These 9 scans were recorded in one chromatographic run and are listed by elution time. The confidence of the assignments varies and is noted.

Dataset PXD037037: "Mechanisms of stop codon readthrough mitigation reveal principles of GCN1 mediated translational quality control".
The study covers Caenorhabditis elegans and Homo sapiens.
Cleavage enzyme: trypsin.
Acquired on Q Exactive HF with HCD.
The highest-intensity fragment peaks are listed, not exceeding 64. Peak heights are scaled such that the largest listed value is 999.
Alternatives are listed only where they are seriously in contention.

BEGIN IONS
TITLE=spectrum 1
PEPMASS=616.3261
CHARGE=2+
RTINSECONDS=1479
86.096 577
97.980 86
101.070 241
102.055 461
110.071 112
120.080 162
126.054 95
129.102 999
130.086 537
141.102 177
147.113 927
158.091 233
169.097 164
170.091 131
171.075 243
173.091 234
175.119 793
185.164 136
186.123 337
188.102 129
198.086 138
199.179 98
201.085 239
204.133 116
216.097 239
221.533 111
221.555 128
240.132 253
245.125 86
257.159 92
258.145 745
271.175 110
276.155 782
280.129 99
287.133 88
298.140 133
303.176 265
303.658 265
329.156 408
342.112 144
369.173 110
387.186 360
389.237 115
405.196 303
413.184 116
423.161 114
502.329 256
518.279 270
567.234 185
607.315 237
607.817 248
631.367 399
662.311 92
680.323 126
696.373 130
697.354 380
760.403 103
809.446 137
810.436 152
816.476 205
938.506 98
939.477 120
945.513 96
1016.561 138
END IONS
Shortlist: {"QSAEK(cam)LIEEK": "moderate"}
Annotation: imm. L/I (86.096) | a(1) (101.070) | imm. E (102.055) | y(1)-H2O (129.102) | y(1)-NH3 (130.086) | y(1) (147.113) | int. AE-CO (173.091) | a(2) (188.102) | b(2)-H2O (198.086) | int. AE (201.085) | b(2) (216.097) | y(2)-H2O (258.145) | y(2) (276.155) | b(3) (287.133) | y(3)-H2O (387.186) | y(3) (405.196) | y(4) (518.279) | precursor-H2O^2 (607.315) | precursor-NH3^2 (607.817) | y(5) (631.367) | b(6)-H2O (696.373) | b(6)-NH3 (697.354) | b(7)-H2O (809.446) | b(7)-NH3 (810.436) | y(6) (816.476) | b(8)-H2O (938.506) | b(8)-NH3 (939.477) | y(7) (945.513) | y(8) (1016.561)

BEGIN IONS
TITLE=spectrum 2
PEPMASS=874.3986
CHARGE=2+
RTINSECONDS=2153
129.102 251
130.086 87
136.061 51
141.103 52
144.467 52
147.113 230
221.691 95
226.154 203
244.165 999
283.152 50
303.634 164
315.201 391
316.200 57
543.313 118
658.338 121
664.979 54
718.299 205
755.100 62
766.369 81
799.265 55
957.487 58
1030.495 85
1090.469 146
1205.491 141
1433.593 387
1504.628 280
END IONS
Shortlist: {"SETREN(deam)GVTDDLDAPK": "strong"}
Mods: deamidation on N6; Formula: C70H114N20O32; Precursor error: -4.7 ppm; Intensity explained: 83%; Bond coverage: 7 of 15; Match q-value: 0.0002
Annotation: y(1)-H2O (129.102) | y(1)-NH3 (130.086) | y(1) (147.113) | y(2)-H2O (226.154) | y(2) (244.165) | y(3) (315.201) | y(5) (543.313) | y(6) (658.338) | b(6) (718.299) | y(14)^2 (766.369) | y(10) (1030.495) | b(10) (1090.469) | b(11) (1205.491) | b(13) (1433.593) | b(14) (1504.628)

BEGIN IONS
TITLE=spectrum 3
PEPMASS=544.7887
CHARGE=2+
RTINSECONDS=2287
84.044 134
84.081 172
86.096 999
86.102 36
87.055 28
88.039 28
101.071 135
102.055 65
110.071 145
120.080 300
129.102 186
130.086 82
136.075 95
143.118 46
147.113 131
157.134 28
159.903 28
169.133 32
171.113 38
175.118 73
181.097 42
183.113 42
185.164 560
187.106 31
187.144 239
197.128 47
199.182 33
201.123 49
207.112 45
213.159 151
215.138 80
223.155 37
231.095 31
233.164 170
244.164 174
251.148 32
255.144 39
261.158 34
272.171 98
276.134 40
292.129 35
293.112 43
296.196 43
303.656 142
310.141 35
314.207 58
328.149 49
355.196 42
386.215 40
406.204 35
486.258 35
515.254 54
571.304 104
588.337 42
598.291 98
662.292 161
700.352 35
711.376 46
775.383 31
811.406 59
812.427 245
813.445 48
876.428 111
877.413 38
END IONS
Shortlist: {"VITIM(ox)Q(deam)NPR": "strong", "VITIM(ox)QN(deam)PR": "very weak"}
Same sequence; the site is what is uncertain.
Mods: oxidation on M5 and deamidation on Q6; Formula: C46H81N13O15S; Precursor error: -6.2 ppm; Intensity explained: 45%; Bond coverage: 7 of 8; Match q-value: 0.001
Annotation, taking the likeliest candidate: imm. L/I (86.096) | imm. N (87.055) | y(1) (175.118) | a(2) (185.164) | b(2) (213.159) | y(2)-NH3 (255.144) | y(2) (272.171) | b(3)-H2O (296.196) | b(3) (314.207) | y(3) (386.215) | y(8)-H2O^2 (486.258) | y(4) (515.254) | y(5)-CH4SO (598.291) | y(5) (662.292) | y(6)-CH4SO (711.376) | y(6) (775.383) | y(7)-CH4SO (812.427) | y(7) (876.428)

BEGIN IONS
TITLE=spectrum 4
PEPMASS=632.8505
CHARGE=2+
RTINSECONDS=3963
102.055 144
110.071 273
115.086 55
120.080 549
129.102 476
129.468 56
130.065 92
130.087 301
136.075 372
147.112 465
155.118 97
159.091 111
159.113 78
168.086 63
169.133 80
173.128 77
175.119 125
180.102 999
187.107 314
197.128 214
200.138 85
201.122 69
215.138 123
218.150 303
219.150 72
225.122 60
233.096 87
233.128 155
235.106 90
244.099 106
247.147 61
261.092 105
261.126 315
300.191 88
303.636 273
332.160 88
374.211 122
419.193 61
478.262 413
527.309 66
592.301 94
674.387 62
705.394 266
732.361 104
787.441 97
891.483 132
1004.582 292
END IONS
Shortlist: {"IM(ox)LK(cm)LNPYAK": "moderate"}
Annotation: y(1)-H2O (129.102) | y(1)-NH3 (130.087) | imm. Y (136.075) | y(1) (147.112) | b(2)-CH4SO (197.128) | y(2)-H2O (200.138) | y(2)-NH3 (201.122) | y(2) (218.150) | a(2) (233.128) | b(2) (261.126) | int. PYA (332.160) | b(3) (374.211) | y(4) (478.262) | y(5) (592.301) | y(6) (705.394) | b(6) (787.441) | y(7) (891.483) | y(8) (1004.582)

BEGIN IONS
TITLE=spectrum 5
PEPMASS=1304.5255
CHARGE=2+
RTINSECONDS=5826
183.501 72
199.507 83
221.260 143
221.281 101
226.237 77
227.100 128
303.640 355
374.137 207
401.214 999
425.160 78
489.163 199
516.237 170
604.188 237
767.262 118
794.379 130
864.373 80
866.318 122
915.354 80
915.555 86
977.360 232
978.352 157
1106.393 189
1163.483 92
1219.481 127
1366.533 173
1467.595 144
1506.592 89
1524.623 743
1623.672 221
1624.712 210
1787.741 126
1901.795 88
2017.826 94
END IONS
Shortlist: {"FAPEM(ox)DDYVGTFLEGC(cam)Q(deam)DDPER": "strong"}
Mods: oxidation on M5, carbamidomethylation on C16 and deamidation on Q17; Formula: C111H158N26O43S2; Precursor error: -2.0 ppm; Intensity explained: 68%; Bond coverage: 10 of 21; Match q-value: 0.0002
Annotation: int. PE (227.100) | int. PEM(ox) (374.137) | y(3) (401.214) | int. PEM(ox)D (489.163) | y(4) (516.237) | int. PEM(ox)DD (604.188) | y(8) (977.360) | y(9) (1106.393) | y(10) (1219.481) | y(11) (1366.533) | y(12) (1467.595) | y(13)-H2O (1506.592) | y(13) (1524.623) | y(14) (1623.672) | b(15)-CH4SO (1624.712) | y(16) (1901.795)

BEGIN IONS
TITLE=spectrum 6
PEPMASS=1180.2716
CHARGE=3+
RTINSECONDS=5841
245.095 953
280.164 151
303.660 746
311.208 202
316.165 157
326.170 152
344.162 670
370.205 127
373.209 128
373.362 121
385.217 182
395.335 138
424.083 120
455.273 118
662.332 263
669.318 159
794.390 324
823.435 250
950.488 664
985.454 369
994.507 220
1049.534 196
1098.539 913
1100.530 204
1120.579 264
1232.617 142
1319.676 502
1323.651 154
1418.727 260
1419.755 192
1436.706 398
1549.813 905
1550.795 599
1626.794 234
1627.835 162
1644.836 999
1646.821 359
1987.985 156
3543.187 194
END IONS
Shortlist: {"MPYLSHQQLPAGILPM(ox)VPEVAQAVGVSQGHHTK as its M+2 isotope": "strong"}
Mods: oxidation on M16; Formula: C157H250N44O45S2; Intensity explained: 65%; Bond coverage: 12 of 32; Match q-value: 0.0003
Annotation: int. PM(ox) (245.095) | int. VPE (326.170) | int. PM(ox)V (344.162) | int. QQL (370.205) | y(3) (385.217) | b(12)^2 (662.332) | y(7) (794.390) | y(9) (950.488) | b(8) (985.454) | y(19)^2 (994.507) | y(10) (1049.534) | b(9) (1098.539) | y(11) (1120.579) | y(13) (1319.676) | b(12) (1323.651) | y(14) (1418.727) | b(14) (1549.813) | y(16)-NH3 (1627.835) | y(16) (1644.836) | y(19) (1987.985)

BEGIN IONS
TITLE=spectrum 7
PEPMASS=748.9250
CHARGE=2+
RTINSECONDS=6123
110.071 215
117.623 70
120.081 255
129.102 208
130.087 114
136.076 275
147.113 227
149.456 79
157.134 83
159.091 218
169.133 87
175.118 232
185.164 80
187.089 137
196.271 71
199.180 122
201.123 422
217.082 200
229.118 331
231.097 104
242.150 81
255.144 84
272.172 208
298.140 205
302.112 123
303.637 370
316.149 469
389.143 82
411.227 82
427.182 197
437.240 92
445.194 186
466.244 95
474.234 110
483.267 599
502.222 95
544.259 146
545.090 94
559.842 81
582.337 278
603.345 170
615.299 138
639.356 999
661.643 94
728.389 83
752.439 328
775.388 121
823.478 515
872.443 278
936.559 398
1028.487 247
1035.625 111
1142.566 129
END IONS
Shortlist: {"LSDSRIALKSGYGK as its M+2 isotope": "strong"}
Mods: none; Formula: C65H111N19O21; Intensity explained: 38%; Bond coverage: 7 of 13; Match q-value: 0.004
Annotation: y(1)-H2O (129.102) | y(1)-NH3 (130.087) | imm. Y (136.076) | y(1) (147.113) | b(2) (201.123) | b(3)-H2O (298.140) | b(3) (316.149) | y(6) (639.356) | y(7) (752.439) | y(8) (823.478) | y(9) (936.559)

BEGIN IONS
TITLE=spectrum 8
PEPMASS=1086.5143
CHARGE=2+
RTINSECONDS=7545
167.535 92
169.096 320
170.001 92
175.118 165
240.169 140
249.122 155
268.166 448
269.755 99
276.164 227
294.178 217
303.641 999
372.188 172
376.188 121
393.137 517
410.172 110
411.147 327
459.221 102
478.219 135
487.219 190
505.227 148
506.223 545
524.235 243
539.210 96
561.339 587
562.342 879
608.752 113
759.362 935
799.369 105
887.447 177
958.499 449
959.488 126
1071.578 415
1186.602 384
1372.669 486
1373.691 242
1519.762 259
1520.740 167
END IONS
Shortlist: {"EFLDFFWDIAKPEQETR as its M+1 isotope": "moderate"}
Annotation: y(1) (175.118) | a(2) (249.122) | y(2) (276.164) | b(3)-H2O (372.188) | int. FLD (376.188) | int. DFF (410.172) | b(4)-H2O (487.219) | b(4) (505.227) | y(6) (759.362) | b(6) (799.369) | y(7) (887.447) | y(8) (958.499) | y(9) (1071.578) | y(10) (1186.602) | y(11) (1372.669) | y(12) (1519.762)

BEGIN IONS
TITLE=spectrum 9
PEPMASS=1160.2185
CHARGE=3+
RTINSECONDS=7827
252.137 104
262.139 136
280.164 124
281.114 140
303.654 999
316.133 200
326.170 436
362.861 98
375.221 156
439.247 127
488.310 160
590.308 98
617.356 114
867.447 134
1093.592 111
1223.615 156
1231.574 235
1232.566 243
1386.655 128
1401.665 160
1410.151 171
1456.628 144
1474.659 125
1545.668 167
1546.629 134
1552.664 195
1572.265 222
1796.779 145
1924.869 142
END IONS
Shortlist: {"VSM(ox)PVELNEPLNTLQHLC(cam)EEMEYSELLDK as its M+2 isotope": "strong"}
Mods: oxidation on M3 and carbamidomethylation on C18; Formula: C149H238N36O53S3; Intensity explained: 40%; Bond coverage: 8 of 28; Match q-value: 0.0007
Annotation: y(2) (262.139) | b(3)-H2O (316.133) | int. PVE (326.170) | y(3) (375.221) | y(4) (488.310) | y(5) (617.356) | y(7) (867.447) | y(20)^2 (1231.574) | b(21)-NH3^2 (1232.566) | y(12) (1545.668) | y(26)^2 (1572.265)